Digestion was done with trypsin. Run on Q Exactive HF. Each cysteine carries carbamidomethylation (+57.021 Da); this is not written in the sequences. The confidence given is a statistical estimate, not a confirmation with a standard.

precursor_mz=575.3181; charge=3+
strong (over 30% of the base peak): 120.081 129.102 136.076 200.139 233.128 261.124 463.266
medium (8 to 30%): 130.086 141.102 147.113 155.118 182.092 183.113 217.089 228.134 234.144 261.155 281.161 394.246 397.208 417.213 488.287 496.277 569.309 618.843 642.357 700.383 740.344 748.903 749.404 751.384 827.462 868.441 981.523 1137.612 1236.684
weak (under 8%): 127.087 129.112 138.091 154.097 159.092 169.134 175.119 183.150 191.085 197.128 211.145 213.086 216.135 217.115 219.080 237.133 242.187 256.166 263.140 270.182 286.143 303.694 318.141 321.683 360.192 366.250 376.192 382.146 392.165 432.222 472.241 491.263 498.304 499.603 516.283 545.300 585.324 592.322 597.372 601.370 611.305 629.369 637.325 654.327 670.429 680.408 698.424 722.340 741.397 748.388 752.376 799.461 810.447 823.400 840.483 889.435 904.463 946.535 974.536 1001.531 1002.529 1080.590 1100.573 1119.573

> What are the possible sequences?
  NLPYVGVLKEDVYSK - 0.90

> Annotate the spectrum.
147.113 [y1]; 234.144 [y2]; 397.208 [y3]; 496.277 [y4]; 611.305 [y5]; 740.344 [y6]; 868.441 [y7]; 981.523 [y8]; 491.263 [y8(2+)]; 1080.590 [y9]; 1137.612 [y10]; 569.309 [y10(2+)]; 1236.684 [y11]; 618.843 [y11(2+)]; 700.383 [y12(2+)]; 748.903 [y13(2+)]; 499.603 [y13(3+)]; 228.134 [b2]; 129.102 [y1-H2O]; 130.086 [y1-NH3]; 216.135 [y2-H2O]; 217.115 [y2-NH3]; 722.340 [y6-H2O]; 200.139 [a2]; 256.166 [internal VGV]; 270.182 [internal GVL]; 360.192 [internal PYV]; 417.213 [internal PYVG]; 472.241 [internal KEDV]; 516.283 [internal PYVGV]; 629.369 [internal PYVGVL]; 136.076 [Y immonium]; 749.404 [y13(2+) 13C]